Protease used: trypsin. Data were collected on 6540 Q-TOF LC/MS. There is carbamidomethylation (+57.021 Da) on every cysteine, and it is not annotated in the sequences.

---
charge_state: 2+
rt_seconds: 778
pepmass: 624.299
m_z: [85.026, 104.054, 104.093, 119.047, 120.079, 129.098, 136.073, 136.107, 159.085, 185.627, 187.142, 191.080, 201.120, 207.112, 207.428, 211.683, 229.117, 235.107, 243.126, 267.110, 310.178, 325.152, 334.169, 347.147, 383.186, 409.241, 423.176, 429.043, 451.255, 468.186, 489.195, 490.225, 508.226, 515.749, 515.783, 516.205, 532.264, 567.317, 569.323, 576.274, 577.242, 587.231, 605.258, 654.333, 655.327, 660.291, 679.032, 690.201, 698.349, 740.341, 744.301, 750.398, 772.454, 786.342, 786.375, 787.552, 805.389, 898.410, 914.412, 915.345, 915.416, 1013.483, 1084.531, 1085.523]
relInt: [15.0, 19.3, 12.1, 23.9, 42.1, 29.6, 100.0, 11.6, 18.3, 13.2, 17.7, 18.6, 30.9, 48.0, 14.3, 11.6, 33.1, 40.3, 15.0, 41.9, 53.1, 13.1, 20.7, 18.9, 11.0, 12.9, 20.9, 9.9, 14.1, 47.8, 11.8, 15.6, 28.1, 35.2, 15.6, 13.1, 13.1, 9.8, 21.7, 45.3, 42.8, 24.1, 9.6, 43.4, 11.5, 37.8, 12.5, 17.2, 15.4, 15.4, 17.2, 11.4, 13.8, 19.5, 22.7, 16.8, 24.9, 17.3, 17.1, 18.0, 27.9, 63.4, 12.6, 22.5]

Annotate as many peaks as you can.
310.178 -> y2; 409.241 -> y3; 567.317 -> y5; 654.333 -> y6; 914.412 -> y8; 1013.483 -> y9; 1084.531 -> y10; 235.107 -> b2; 334.169 -> b3; 207.112 -> a2; 104.054 -> Imm-M; 136.073 -> Imm-Y

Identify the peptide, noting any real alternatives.
YAVEMSSAVYK
Confidence: 0.99
Other contenders: nothing close

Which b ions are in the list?
b2 and b3.

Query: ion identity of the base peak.
The ion Imm-Y gives the peak at m/z 136.073; it corresponds to the immonium ion of tyrosine.